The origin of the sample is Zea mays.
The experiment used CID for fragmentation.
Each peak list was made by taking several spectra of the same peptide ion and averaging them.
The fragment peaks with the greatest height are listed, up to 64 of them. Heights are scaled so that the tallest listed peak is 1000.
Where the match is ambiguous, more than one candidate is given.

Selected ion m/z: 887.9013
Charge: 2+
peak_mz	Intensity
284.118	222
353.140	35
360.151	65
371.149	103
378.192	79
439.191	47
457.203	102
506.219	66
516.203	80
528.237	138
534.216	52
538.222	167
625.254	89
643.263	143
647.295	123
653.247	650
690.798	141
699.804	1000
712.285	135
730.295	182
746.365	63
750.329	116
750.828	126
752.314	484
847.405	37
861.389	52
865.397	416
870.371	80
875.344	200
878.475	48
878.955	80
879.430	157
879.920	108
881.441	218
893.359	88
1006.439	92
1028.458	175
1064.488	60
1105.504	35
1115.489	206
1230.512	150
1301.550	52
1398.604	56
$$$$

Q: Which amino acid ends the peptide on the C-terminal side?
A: K (lysine).

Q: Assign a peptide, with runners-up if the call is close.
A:
#1 QFTPADSYLVDC(cam)GSSK	0.99

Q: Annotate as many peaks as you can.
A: y13²⁺ (699.80), y6 (653.25), y7 (752.31), y8 (865.40), int(PAD) (284.12), y10 (1115.49), b7-NH3 (730.30), y9 (1028.46), y5 (538.22), y11 (1230.51), b6-NH3 (643.26), y13-H2O²⁺ (690.80), b5-NH3 (528.24), y14²⁺+i (750.83), int(PADSYL) (647.30), y14²⁺ (750.33), int(PADS) (371.15), b4-NH3 (457.20), b9-NH3 (1006.44), b8-NH3 (893.36), y4 (378.19), y9-NH3²⁺ (506.22), b3-NH3 (360.15), y13 (1398.60), y12 (1301.55), int(PADSY) (534.22), b10-NH3 (1105.50)

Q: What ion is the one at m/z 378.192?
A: m/z 378.192 is identified as y4, representing the last 4 residues (GSSK), charge 1+.